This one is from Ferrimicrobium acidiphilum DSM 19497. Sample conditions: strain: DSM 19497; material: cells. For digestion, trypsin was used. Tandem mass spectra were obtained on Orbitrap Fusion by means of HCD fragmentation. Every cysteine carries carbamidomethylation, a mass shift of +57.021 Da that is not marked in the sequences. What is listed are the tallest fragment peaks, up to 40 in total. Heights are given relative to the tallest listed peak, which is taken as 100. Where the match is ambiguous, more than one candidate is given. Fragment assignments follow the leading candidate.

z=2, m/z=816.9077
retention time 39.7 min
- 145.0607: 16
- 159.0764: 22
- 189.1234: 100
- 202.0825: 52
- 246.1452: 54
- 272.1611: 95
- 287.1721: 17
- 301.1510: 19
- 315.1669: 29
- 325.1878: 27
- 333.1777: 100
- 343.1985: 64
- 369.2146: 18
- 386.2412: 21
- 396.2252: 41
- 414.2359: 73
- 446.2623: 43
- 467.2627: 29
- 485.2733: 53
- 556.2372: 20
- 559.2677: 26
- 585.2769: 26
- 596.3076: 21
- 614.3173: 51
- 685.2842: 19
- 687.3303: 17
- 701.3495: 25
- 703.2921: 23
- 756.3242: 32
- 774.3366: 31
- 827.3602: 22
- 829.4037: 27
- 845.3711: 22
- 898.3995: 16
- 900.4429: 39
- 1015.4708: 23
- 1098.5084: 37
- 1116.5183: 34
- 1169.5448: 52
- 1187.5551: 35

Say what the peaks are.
{"y2 +GL": 189.12, "y3 +G": 246.15, "y4 +S": 333.18, "y5 +L": 446.26, "b2 +SA": 159.08, "b3 +L": 272.16, "b4 +A": 343.20, "b5 +A": 414.24, "b6 +A": 485.27, "b7 +E": 614.32, "b8 +S": 701.35, "b9 +Q": 829.40, "b10 +A": 900.44, "b11 +N[+0.9840]": 1015.47, "b12 +T": 1116.52, "b13 +A": 1187.56, "y4-H2O": 315.17, "b4-H2O": 325.19, "b5-H2O": 396.23, "b6-H2O": 467.26, "b7-H2O": 596.31, "b12-H2O": 1098.51, "b13-H2O": 1169.54, "a5": 386.24, "internal SG": 145.06, "internal SGG": 202.08}

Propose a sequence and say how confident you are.
SALAAAESQAN[+0.9840]TALSGGL [confident]